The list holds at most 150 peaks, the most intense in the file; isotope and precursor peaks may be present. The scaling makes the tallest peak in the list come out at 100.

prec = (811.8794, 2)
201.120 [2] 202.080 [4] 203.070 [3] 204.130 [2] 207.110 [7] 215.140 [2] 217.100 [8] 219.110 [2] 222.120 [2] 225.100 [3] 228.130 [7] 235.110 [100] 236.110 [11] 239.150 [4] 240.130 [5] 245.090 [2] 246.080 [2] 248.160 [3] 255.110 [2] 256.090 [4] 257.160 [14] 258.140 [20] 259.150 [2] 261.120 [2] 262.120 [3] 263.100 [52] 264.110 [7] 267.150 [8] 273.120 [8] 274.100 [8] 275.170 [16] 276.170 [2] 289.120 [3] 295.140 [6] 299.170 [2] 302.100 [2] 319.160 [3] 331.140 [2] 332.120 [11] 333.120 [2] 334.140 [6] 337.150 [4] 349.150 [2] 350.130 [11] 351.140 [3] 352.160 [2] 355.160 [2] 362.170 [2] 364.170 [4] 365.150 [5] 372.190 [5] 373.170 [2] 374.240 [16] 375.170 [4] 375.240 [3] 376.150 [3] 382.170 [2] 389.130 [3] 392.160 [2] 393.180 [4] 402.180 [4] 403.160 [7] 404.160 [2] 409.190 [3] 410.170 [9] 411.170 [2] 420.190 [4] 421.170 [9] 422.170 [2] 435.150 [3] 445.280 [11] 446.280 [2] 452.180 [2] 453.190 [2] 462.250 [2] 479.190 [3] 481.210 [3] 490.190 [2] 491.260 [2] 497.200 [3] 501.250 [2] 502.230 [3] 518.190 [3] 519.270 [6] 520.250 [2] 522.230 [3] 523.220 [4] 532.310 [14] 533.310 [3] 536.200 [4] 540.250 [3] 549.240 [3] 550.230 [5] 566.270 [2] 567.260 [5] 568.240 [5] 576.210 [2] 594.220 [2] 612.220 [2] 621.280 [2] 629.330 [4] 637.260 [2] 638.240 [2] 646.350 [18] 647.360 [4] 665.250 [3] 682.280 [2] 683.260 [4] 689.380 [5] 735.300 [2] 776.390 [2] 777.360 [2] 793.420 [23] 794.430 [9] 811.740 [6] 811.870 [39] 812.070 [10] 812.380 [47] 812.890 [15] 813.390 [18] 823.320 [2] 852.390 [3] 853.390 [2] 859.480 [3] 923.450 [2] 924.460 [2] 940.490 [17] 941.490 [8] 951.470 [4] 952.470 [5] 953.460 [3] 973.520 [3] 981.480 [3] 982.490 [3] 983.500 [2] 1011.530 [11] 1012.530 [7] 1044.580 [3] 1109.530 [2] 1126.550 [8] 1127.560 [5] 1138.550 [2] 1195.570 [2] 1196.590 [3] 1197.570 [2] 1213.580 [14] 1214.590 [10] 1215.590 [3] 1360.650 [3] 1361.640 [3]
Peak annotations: a2 = 235.110 | b2 = 263.100 | y7 = 793.420 | y2-NH3 = 258.140 | y6 = 646.350 | y8 = 940.490 | y3 = 374.240 | y2 = 275.170 | y11 = 1213.580 | y2-H2O = 257.160 | y5 = 532.310 | y9 = 1011.530 | y4 = 445.280 | y11 isotope = 1214.590 | internal FSDA = 421.170 | y7 isotope = 794.430 | b3 = 410.170 | y8 isotope = 941.490 | y10 = 1126.550 | internal NSA = 273.120 | y9 isotope = 1012.530 | internal DAF = 334.140 | y10 isotope = 1127.560 | internal NSAV = 372.190 | internal NS = 202.080 | internal FNSA = 420.190 | y6-NH3 = 629.330 | b6 = 683.260 | internal FN = 262.120 | y5 isotope = 533.310 | b4 = 497.200 | b6-H2O = 665.250 | y11 2nd isotope = 1215.590 | b4-H2O = 479.190 | y12 = 1360.650 | internal DAFF = 481.210 | y3 isotope = 375.240 | internal AF = 219.110 | a3 = 382.170 | y8-NH3 = 923.450 | internal FNS-H2O = 331.140 | internal FNS = 349.150 | b5-H2O = 594.220 | internal FSDA isotope = 422.170 | y7-NH3 = 776.390 | y4 isotope = 446.280 | b3 isotope = 411.170 | y8-NH3 isotope = 924.460 | b2-H2O = 245.090 | b3-H2O = 392.160 | y11-H2O = 1195.570 | internal NSA-H2O = 255.110 | internal AVQ = 299.170 | y10-NH3 = 1109.530 | b5 = 612.220
Candidates: {"DFFSDAFFNSAVQK": "firm"}
PTMs: none
Chemical formula: C76H103N17O23
Error: +1.8 ppm
Matched intensity: 53%
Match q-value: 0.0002
Observed mass: 1621.744 Da
Termini: one end was not made by the enzyme
Order not shown by the fragments: D1-F2, Q13-K14

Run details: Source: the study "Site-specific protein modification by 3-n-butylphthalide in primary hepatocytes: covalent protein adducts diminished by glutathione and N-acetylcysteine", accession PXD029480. Species: Rattus norvegicus. Proteins were proteolysed with trypsin. Run on Q Exactive HF-X.